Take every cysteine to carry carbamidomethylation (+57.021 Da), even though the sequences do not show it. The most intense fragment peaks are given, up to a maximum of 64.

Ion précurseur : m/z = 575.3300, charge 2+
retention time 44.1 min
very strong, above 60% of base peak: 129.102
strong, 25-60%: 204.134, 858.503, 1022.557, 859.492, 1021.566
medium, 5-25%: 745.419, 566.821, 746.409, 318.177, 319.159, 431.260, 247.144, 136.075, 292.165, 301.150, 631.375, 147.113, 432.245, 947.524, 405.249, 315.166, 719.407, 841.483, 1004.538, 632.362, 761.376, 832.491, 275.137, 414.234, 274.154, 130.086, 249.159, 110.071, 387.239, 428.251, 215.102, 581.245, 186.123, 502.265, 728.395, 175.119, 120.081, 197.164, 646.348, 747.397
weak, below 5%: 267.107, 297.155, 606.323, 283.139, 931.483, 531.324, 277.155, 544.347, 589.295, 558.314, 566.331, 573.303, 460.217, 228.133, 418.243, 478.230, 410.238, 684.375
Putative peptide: KYLNSILNGK [90%]
Modifications: none
Formula: C52H88N14O15
Intensity explained: 67%
Source protein: VIP peptides (VIP, P01282)
Position in protein: 145-154
Protein's organism: Homo sapiens
Order not fixed by the main ion series: none
Fragment ions: 147.113 is y1, 204.134 is y2, 318.177 is y3, 431.260 is y4, 544.347 is y5, 631.375 is y6, 745.419 is y7, 858.503 is y8, 1021.566 is y9, 292.165 is b2, 405.249 is b3, 606.323 is b5, 719.407 is b6, 832.491 is b7, 129.102 is y1-H2O, 130.086 is y1-NH3, 186.123 is y2-H2O, 301.150 is y3-NH3, 414.234 is y4-NH3, 728.395 is y7-NH3, 841.483 is y8-NH3, 1004.538 is y9-NH3, 274.154 is b2-H2O, 275.137 is b2-NH3, 387.239 is b3-H2O, 502.265 is b4-NH3, 589.295 is b5-NH3, 566.331 is precursor-H2O++, 566.821 is precursor-NH3++, 228.133 is int. LN, 249.159 is int. YL-CO, 277.155 is int. YL, 297.155 is int. LNS-H2O, 315.166 is int. LNS, 428.251 is int. LNSI, 478.230 is int. YLNS, 136.075 is Y immonium

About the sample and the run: The sample was obtained from Homo sapiens. For digestion, trypsin was used. Ion dissociation was performed by HCD.